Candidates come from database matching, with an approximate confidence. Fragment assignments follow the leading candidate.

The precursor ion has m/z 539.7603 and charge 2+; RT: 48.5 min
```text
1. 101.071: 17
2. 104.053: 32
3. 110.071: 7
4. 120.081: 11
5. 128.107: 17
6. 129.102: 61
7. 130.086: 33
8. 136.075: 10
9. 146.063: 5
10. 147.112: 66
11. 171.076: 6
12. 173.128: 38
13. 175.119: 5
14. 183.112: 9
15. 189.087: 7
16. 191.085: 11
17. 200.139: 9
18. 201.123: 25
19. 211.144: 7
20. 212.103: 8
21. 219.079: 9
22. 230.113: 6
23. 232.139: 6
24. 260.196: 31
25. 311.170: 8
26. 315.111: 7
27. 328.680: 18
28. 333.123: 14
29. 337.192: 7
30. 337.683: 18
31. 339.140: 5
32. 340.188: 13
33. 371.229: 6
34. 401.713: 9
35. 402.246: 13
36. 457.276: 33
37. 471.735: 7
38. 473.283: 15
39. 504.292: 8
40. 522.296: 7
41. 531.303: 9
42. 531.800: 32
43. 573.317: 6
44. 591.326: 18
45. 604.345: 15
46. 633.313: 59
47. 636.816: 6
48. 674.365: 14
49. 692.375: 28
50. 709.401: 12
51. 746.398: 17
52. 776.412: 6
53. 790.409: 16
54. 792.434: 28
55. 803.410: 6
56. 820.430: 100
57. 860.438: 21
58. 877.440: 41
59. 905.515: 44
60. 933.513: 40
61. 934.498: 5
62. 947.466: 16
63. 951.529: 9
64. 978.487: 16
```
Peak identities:
| m/z | ion |
|---|---|
| 175.119 | y1 |
| 232.139 | y2 |
| 402.246 | y4 |
| 473.283 | y5 |
| 633.313 | y6 |
| 746.398 | y7 |
| 860.438 | y8 |
| 947.466 | y9 |
| 219.079 | b2 |
| 333.123 | b3 |
| 315.111 | b3-H2O |
| 191.085 | a2 |
| 104.053 | imm. M |
Interpretation: MSNIC(+57.02)AGIGR [confident, 99%]
Modified residues: carbamidomethylation on C5 | Elemental formula: C42H75N15O14S2 | Calculated monoisotopic mass: 1077.5059 Da | Precursor mass error: +0.1 ppm | Explained intensity: 19% | Backbone bonds with an ion: 8 of 9 | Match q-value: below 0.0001 | Order not fixed by the main ion series: G7-I8
Probably co-isolated: VTSGEFPNVK/2 at m/z 539.28, with y1 147.112, b2 201.123, y4 457.276, y5 604.345, y7 790.409, y8 877.440, y9 978.487

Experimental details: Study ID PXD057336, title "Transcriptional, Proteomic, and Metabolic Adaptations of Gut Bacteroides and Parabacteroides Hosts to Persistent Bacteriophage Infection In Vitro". Proteins were proteolysed with trypsin. Note that the data were acquired on Orbitrap Exploris 480 with HCD fragmentation.